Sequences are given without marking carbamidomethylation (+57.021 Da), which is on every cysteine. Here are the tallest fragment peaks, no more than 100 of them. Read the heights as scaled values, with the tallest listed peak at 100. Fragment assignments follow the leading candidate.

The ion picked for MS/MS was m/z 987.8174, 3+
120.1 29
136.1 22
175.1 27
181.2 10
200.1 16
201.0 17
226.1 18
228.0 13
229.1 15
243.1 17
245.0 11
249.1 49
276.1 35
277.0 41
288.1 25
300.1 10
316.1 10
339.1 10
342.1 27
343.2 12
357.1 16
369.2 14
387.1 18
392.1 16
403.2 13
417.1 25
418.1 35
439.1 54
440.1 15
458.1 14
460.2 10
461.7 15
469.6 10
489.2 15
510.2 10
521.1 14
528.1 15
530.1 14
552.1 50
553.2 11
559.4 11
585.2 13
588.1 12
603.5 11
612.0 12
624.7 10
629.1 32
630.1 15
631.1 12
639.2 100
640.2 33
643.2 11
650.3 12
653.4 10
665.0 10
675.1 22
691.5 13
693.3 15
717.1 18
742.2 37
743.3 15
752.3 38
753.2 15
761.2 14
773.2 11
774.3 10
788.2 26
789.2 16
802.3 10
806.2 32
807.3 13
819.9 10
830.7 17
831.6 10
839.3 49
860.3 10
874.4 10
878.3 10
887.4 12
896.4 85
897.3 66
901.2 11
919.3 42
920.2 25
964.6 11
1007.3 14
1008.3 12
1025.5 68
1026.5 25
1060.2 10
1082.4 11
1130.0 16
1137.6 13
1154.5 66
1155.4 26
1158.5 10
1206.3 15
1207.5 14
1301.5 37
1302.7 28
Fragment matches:
mz,ion
175.1,y1 +R
276.1,y2 +T
439.1,y3 +Y
552.1,y4 +L
639.2,y5 +S
752.3,y6 +L
839.3,y7 +S
896.4,y8 +G
1025.5,y9 +E
1154.5,y10 +E
1301.5,y11 +F
277.0,b2 +YL
392.1,b3 +D
521.1,b4 +E
693.3,b6 +GD
806.2,b7 +L
919.3,b8 +I
1206.3,b11 +SAE
830.7,b15 2+
675.1,b6-H2O
249.1,a2
878.3,y15 2+ or y8-H2O
120.1,F immonium
440.1,y3 M+1
553.2,y4 M+1
640.2,y5 M+1
753.2,y6 M+1
807.3,b7 M+1
920.2,b8 M+1
1026.5,y9 M+1
1155.4,y10 M+1
1207.5,b11 M+1
1302.7,y11 M+1
Interpretation: YLDEGDLISAEVQNIFEEGSLSLYTR
Estimated confidence: 99%
Mods: none; Molecular formula: C131H201N31O47; Calculated monoisotopic mass: 2960.4291 Da; Mass error: +0.4 ppm; Intensity explained: 52%; Bond coverage: 18 of 25; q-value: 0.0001; Observed mass: 2960.430 Da; Order taken from the database: Y1-L2, G5-D6, S9-E11, V12-I15

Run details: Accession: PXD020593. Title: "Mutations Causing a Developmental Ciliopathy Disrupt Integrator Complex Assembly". The study covers Drosophila melanogaster and Homo sapiens. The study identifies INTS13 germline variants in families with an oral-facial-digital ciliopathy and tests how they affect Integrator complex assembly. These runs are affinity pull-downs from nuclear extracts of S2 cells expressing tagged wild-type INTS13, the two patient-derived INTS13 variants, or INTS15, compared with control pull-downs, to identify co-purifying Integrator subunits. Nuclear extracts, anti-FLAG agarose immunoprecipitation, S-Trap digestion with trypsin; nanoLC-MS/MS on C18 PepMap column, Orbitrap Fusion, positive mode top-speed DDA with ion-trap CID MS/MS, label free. Sample conditions: strain: S2. Digestion: trypsin. Instrument of acquisition: Orbitrap Fusion. MS2 resolution: low (0.5 m/z tolerance).